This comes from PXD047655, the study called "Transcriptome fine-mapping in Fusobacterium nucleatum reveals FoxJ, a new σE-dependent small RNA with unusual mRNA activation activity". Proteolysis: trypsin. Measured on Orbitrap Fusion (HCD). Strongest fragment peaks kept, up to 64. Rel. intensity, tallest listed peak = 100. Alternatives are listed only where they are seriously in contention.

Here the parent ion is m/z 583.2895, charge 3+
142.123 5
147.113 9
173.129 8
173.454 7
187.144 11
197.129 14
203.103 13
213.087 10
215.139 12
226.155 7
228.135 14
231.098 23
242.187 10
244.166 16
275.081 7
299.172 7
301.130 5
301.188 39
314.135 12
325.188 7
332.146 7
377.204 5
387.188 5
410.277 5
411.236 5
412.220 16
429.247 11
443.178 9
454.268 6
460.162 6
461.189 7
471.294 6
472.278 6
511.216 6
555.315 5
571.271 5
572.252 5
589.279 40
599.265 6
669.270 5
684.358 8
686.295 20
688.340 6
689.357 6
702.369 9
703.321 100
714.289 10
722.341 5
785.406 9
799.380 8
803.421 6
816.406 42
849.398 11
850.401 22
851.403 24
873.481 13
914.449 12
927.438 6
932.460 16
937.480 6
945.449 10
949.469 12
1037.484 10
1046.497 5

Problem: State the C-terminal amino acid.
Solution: It is lysine (K).

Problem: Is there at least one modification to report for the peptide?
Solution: Yes. To report: carbamidomethylation on C11.

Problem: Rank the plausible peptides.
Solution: {"LKTETETEINC[+57.0215]QGPK": "secure"}

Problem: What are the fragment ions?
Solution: 147.113 (y1), 244.166 (y2), 301.188 (y3), 429.247 (y4), 589.279 (y5), 703.321 (y6), 816.406 (y7), 945.449 (y8), 1046.497 (y9), 242.187 (b2), 472.278 (b4), 702.369 (b6), 803.421 (b7), 932.460 (b8), 226.155 (y2-H2O), 411.236 (y4-H2O), 412.220 (y4-NH3), 572.252 (y5-NH3), 686.295 (y6-NH3), 799.380 (y7-NH3), 927.438 (y8-H2O), 454.268 (b4-H2O), 555.315 (b5-H2O), 684.358 (b6-H2O), 785.406 (b7-H2O), 914.449 (b8-H2O), 203.103 (int. TE-CO), 213.087 (int. TE-H2O), 228.135 (int. IN), 231.098 (int. TE), 275.081 (int. NC[+57.0215]), 314.135 (int. TET-H2O), 332.146 (int. TET), 460.162 (int. NC[+57.0215]QG), 461.189 (int. TETE)

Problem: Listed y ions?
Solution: y1, y2, y3, y4, y5, y6, y7, y8 and y9.